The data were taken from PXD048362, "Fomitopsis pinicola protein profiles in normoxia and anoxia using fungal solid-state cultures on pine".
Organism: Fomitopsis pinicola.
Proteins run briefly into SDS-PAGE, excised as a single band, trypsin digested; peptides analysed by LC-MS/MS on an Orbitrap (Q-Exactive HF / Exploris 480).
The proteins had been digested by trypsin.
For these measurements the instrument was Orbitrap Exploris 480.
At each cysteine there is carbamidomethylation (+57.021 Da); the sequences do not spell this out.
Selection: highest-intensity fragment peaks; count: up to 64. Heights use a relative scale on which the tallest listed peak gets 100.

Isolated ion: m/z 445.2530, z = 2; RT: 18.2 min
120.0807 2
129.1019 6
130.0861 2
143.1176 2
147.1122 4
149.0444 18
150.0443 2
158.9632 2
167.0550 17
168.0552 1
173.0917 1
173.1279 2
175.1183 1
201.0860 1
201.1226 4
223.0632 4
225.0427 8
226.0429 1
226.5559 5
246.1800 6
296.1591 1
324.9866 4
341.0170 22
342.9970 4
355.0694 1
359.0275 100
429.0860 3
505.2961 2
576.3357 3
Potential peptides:
- EALAASTVK [strong]
Modifications: none | Formula: C38H68N10O14 | Calculated monoisotopic mass: 888.4916 Da | Explained intensity: 11% | Bonds covered: 5 of 8 | Measured neutral mass: 888.491 Da | Order taken from the database: E1-A2, A5-T7
Fragment matches:
120.0807 2 ?
129.1019 6 y1-H2O
130.0861 2 y1-NH3
143.1176 2 ?
147.1122 4 y1
149.0444 18 ?
150.0443 2 ?
158.9632 2 ?
167.0550 17 ?
168.0552 1 ?
173.0917 1 a2
173.1279 2 ?
175.1183 1 ?
201.0860 1 b2
201.1226 4 ?
223.0632 4 ?
225.0427 8 ?
226.0429 1 ?
226.5559 5 ?
246.1800 6 y2
296.1591 1 b3-H2O
324.9866 4 ?
341.0170 22 ?
342.9970 4 ?
355.0694 1 ?
359.0275 100 ?
429.0860 3 ?
505.2961 2 y5
576.3357 3 y6